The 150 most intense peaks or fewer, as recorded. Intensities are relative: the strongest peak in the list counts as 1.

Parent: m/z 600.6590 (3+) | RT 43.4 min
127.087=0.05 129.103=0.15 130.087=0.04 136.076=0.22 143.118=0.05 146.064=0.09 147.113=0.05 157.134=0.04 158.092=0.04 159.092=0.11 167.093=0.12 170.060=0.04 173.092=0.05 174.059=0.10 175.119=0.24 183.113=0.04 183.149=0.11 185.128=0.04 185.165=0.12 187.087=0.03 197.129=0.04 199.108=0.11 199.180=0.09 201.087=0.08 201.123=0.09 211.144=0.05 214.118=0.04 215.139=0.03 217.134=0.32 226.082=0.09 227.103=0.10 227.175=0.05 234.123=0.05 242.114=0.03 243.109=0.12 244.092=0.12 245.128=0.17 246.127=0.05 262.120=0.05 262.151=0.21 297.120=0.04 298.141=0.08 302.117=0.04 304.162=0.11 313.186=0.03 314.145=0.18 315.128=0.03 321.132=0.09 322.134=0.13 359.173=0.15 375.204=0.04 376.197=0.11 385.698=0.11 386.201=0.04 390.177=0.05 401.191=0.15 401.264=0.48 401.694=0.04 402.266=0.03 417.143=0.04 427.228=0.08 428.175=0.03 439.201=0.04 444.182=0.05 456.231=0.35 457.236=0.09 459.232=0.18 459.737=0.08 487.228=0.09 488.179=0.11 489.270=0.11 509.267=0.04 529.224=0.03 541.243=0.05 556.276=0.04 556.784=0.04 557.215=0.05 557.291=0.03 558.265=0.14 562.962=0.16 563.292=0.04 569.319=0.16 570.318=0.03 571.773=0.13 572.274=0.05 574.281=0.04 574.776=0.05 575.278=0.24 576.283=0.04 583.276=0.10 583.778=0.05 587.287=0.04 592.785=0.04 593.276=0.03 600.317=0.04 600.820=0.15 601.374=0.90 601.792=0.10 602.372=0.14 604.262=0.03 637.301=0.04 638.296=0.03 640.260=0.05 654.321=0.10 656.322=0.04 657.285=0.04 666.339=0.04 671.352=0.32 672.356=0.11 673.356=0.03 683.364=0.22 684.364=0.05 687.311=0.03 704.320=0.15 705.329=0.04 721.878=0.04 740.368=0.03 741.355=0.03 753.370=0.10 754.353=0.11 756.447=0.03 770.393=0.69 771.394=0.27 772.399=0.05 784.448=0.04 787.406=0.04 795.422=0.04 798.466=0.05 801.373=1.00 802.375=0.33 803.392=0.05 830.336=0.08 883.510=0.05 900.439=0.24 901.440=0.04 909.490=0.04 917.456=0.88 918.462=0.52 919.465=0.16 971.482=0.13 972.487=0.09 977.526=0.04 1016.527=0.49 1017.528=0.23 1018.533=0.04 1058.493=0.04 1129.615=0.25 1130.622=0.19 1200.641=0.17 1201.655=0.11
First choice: IPFNQALVFSNLH[+57.0215]SR
Match probability: 90%
Next best: none
Formula: C82H126N24O22
Calculated monoisotopic mass: 1798.9479 Da
Mass error: +4.1 ppm
Share of listed intensity explained: 46%
Backbone bonds with an ion: 13 of 14
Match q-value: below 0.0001
Protein match: Probable ATP-dependent RNA helicase DDX20 (DDX20, Q9UHI6)
Residues the ladder does not order: N4-Q5
Peak labels: [(158.09, "y1-NH3"), (175.12, "y1"), (183.15, "a2"), (211.14, "b2"), (245.13, "y2-NH3"), (262.15, "y2"), (313.19, "int(QAL)"), (314.15, "int(NQA)"), (359.17, "int(PFN)"), (385.70, "y6++"), (386.20, "y6++ 13C"), (390.18, "int(FNQ)"), (427.23, "int(NQAL)"), (439.20, "y3-NH3"), (456.23, "y3"), (457.24, "y3 13C"), (459.23, "y7++"), (459.74, "y7++ 13C"), (487.23, "int(PFNQ)"), (558.27, "int(PFNQA)"), (562.96, "y14+++"), (563.29, "y14+++ 13C"), (569.32, "y4"), (570.32, "y4 13C"), (654.32, "b6-NH3"), (666.34, "y5-NH3"), (671.35, "b6"), (672.36, "b6 13C"), (673.36, "b6 13C2"), (683.36, "y5"), (684.36, "y5 13C"), (721.88, "y12++"), (753.37, "y6-NH3"), (770.39, "y6"), (771.39, "y6 13C"), (772.40, "y6 13C2"), (784.45, "b7"), (795.42, "y13++"), (883.51, "b8"), (900.44, "y7-NH3"), (901.44, "y7-NH3 13C"), (917.46, "y7"), (918.46, "y7 13C"), (919.47, "y7 13C2"), (1016.53, "y8"), (1017.53, "y8 13C"), (1018.53, "y8 13C2"), (1129.62, "y9"), (1130.62, "y9 13C"), (1200.64, "y10"), (1201.66, "y10 13C")]

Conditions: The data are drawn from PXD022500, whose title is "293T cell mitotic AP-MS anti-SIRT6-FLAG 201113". Derived from Homo sapiens. The protease here was trypsin. Fragmentation was carried out by HCD, with Q Exactive HF as the instrument.